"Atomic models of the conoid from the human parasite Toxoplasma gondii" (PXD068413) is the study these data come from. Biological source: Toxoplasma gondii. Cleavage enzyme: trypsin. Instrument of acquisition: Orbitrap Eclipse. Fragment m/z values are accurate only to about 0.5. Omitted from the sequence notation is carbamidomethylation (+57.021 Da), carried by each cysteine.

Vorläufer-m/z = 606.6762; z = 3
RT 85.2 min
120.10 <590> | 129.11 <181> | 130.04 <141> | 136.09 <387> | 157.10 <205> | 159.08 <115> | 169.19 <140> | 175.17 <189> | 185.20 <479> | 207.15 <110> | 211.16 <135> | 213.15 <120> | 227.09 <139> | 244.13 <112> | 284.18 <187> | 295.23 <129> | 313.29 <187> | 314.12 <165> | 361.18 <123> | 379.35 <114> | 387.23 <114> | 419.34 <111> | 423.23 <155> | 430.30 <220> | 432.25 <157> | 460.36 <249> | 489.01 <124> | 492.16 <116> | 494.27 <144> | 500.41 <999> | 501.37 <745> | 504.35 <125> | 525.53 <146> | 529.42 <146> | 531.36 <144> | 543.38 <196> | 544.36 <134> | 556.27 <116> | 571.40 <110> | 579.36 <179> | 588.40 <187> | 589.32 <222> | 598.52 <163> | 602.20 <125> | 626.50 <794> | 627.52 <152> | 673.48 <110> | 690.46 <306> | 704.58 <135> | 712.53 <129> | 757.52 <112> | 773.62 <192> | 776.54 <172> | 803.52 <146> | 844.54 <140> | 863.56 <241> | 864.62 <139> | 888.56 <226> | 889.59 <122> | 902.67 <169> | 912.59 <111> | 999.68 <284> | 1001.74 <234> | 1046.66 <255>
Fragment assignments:
175.17 → y1 +R
531.36 → y5
776.54 → y8 +SSA
863.56 → y9 +S
525.53 → y11^2 +SV
185.20 → b2 +LA
284.18 → b3 +V
157.10 → a2 or y1-18
432.25 → y4 or y9^2
120.10 → imm. F
864.62 → y9 isotope
Best hit: LAVVPAFASVSSSAVSGLR
ID confidence: 0.99
Theoretical neutral mass: 1817.0047 Da; Precursor error: +1.1 ppm; Share of listed intensity explained: 20%; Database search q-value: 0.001; Precursor neutral mass: 1817.007 Da; Order not shown by the fragments: L1-A2, V4-A8, S9-V10, S12-A14, V15-L18